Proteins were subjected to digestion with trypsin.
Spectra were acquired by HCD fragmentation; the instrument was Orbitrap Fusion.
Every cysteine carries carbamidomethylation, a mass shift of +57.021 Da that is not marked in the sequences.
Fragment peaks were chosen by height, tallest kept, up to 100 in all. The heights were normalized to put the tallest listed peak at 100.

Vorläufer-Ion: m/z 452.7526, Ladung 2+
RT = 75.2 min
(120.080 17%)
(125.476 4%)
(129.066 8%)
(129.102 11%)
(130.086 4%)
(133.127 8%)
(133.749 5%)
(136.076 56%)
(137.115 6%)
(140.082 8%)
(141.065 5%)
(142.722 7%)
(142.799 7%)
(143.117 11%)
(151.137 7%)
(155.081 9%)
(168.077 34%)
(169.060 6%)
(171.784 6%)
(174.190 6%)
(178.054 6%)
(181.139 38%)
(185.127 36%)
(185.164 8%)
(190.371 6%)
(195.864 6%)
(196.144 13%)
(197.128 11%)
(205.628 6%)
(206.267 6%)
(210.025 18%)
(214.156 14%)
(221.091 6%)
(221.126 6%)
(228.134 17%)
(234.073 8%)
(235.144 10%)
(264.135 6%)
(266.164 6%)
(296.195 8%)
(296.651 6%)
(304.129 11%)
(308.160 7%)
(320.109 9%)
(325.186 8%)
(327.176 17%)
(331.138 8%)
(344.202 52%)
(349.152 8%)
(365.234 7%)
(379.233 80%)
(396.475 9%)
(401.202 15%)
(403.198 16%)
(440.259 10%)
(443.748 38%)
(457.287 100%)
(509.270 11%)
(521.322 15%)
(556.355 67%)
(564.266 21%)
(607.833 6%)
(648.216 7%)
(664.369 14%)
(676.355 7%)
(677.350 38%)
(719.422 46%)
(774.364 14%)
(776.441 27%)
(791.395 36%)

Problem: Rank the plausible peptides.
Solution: QGYVIYR(+6) [0.99]

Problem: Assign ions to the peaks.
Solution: 457.287 y3+ | 556.355 y4+ | 136.076 imm(Y) | 344.202 y2+ | 719.422 y5+ | 443.748 p-H2O++ | 181.139 y1+ | 168.077 b2-H2O+ | 776.441 y6+ | 327.176 y2-NH3+ | 440.259 y3-NH3+ | 331.138 b3-H2O+ | 349.152 b3+ | 169.060 b2-NH3+ | 221.091 GY internal

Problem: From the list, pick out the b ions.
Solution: b3.

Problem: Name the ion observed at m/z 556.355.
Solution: You are looking at y4+ at m/z 556.355, which corresponds to the last 4 residues (VIYR), charge 1+.

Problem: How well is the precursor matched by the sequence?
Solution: The calculated value is m/z 452.7528, and the resulting error is -0.4 ppm.